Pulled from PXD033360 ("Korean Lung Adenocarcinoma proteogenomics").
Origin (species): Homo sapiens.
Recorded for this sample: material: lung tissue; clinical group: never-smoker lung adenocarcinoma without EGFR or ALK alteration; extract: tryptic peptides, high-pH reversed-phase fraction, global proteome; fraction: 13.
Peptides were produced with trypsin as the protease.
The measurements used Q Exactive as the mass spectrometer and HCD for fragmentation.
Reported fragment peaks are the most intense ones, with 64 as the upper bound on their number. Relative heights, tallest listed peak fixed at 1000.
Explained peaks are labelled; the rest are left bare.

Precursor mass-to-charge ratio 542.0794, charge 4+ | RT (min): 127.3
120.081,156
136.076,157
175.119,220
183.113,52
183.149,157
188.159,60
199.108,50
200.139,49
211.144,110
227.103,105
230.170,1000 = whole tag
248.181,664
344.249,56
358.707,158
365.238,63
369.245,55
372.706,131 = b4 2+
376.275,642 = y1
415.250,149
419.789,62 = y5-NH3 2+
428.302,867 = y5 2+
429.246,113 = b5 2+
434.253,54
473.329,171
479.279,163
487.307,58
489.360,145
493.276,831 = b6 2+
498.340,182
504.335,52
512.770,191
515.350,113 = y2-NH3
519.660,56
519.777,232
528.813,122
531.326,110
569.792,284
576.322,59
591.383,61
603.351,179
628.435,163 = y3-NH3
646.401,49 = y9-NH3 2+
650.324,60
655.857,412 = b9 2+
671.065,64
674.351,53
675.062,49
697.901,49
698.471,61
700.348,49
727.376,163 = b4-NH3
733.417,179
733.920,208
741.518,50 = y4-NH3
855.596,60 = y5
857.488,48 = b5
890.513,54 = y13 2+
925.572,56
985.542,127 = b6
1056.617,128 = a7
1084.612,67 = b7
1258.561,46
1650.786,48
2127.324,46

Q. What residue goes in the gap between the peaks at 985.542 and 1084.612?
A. The residue mass of valine (V) is 99.068, which matches the gap of 99.070.

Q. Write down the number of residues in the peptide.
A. Residue count: 14.

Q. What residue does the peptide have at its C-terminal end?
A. K, that is, lysine.

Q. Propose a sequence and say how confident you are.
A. (tmt)-RPC(cam)TIQVPEPILRK(tmt)
Probability: 99%

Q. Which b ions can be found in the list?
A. b4, b5, b6, b7 and b9.

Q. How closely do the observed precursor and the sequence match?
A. The theoretical value, m/z 542.0803, yields a relative error of -1.6 ppm.

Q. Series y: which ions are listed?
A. y1, y5 and y13.

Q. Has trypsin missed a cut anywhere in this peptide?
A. Missed cleavages: 1; C-terminal to R13.